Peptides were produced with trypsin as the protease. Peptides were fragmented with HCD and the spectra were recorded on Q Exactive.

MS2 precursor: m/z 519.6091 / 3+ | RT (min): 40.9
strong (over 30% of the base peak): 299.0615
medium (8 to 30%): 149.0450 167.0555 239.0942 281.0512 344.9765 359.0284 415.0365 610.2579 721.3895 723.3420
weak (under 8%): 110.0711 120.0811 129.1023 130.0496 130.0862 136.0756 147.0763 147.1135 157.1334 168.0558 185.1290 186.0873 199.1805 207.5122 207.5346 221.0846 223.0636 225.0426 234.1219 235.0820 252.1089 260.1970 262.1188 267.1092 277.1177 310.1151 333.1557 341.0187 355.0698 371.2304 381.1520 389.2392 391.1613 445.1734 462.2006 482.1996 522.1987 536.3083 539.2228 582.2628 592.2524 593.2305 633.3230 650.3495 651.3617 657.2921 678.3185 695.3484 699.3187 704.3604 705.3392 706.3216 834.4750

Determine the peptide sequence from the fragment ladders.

The precursor, m/z 519.6091 with charge state 3+, has neutral mass 1555.805 Da.

Beginning at water plus a proton (19.018), read the y ions from the C-terminus:
y1 147.1135: +128.0957 = K
y2 260.1970: +113.0835 = L/I
y3 389.2392: +129.0422 = E
y4 536.3083: +147.0691 = F
y5 650.3495: +114.0412 = N
y6 721.3895: +71.0400 = A
y7 834.4750: +113.0855 = L/I
The whole peptide (MH+) lies 722.34 above the last y ion, matching a stretch that the mass alone does not identify

b ions in order from the N-terminus, measured from a proton (1.007):
b2 252.1089: +251.1016 = a gap (could be H + N, in either order)
b3 381.1520: +129.0431 = E
b4 482.1996: +101.0476 = T
b5 539.2228: +57.0232 = G
b6 610.2579: +71.0351 = A
b7 723.3420: +113.0841 = L/I

Sequence with mass gaps: <gap 251.1016>ETGALLANFELK. L = Leu or Ile.

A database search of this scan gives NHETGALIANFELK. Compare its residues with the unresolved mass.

251.1016 Da is NH, whose residues add up to 251.102.
The whole peptide comes to 1555.799 Da, against 1555.805 measured.

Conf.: almost certain, 99%
Identified fragments: y1 +K (147.1135) | y2 +L (260.1970) | y3 +E (389.2392) | y4 +F (536.3083) | y5 +N (650.3495) | y6 +A (721.3895) | y7 +I (834.4750) | b2 +NH (252.1089) | b3 +E (381.1520) | b4 +T (482.1996) | b5 +G (539.2228) | b6 +A (610.2579) | b7 +L (723.3420) | y1-H2O (129.1023) | y1-NH3 (130.0862) | y3-H2O (371.2304) | y5-NH3 (633.3230) | y6-NH3 (704.3604) | b2-NH3 (235.0820) | b5-NH3 (522.1987) | b6-H2O (592.2524) | b6-NH3 (593.2305) | b7-NH3 (706.3216) | a6 (582.2628) | a7 (695.3484) | internal-ANF (333.1557) | internal-NFE (391.1613) | internal-ANFE (462.2006) | Imm-H (110.0711) | Imm-F (120.0811)